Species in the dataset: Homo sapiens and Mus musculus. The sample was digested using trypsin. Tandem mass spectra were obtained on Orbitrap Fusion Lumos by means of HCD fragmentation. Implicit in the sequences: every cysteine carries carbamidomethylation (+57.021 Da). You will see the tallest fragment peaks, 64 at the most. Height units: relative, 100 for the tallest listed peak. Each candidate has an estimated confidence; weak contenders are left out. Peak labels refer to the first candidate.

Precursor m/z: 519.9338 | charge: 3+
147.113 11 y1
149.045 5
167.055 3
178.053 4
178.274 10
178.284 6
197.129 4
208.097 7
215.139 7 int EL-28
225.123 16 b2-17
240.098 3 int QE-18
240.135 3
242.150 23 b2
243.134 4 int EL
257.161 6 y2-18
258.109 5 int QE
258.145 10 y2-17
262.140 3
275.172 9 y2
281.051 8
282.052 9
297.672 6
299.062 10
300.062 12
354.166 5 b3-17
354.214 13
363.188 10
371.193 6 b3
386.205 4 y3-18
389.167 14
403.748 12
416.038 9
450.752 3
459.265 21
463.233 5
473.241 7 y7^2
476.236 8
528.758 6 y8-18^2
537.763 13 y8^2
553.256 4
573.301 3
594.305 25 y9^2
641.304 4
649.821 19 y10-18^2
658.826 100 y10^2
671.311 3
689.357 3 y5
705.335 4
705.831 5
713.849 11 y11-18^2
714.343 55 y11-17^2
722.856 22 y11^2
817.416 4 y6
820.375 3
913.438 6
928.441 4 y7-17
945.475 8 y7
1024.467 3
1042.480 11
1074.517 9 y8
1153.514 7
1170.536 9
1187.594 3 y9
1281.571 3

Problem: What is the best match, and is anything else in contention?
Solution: LQELEQQREEQK (99%)